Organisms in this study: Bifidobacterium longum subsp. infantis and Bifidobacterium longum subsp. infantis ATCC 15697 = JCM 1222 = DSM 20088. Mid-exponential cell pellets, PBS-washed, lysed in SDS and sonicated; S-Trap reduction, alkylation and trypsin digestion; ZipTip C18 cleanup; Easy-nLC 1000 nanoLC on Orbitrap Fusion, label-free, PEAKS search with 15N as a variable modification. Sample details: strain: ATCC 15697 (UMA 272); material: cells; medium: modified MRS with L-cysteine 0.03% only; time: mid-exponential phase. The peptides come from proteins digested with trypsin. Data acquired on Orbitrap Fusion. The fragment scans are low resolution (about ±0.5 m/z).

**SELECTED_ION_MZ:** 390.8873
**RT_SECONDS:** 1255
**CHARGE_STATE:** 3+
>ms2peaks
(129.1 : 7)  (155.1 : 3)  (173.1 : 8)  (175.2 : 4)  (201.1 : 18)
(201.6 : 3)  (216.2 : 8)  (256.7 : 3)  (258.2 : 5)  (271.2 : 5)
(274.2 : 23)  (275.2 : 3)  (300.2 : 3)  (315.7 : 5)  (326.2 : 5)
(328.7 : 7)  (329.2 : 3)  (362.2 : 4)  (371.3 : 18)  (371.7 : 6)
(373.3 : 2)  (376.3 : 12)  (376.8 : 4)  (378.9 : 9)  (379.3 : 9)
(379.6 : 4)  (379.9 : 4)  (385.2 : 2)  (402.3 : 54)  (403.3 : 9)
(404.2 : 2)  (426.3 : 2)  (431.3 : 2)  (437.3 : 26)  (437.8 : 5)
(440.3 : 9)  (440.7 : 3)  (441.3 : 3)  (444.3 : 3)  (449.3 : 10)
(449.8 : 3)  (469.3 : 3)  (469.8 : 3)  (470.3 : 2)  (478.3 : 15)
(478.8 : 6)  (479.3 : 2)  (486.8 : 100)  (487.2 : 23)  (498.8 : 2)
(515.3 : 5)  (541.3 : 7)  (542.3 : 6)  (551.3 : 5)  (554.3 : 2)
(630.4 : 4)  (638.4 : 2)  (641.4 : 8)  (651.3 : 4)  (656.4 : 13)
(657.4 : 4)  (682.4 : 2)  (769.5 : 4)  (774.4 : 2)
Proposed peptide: SKPLDDLQVR (confidence 99%)
Modified residues: none
Elemental formula: C50H87N15O17
Precursor error: -0.3 ppm
Explained intensity: 38%
Bonds covered: 7 of 9
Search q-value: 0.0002
Order not shown by the fragments: S1-K2, P3-L4
Peak identities:
- y3, 402.3
- y2, 274.2
- y8 2+, 478.3
- b6, 656.4
- b7-H2O 2+, 376.3
- b8 2+, 449.3
- y3 13C, 403.3
- b8-H2O 2+, 440.3
- b2, 216.2
- b6 2+, 328.7
- b5, 541.3
- y5 2+, 315.7
- y4, 515.3
- b5 2+, 271.2
- b7, 769.5
- y1, 175.2
- y5, 630.4
- b6 13C, 657.4
- b9 2+, 498.8
- b6-H2O, 638.4
- y6 2+, 373.3
- b4, 426.3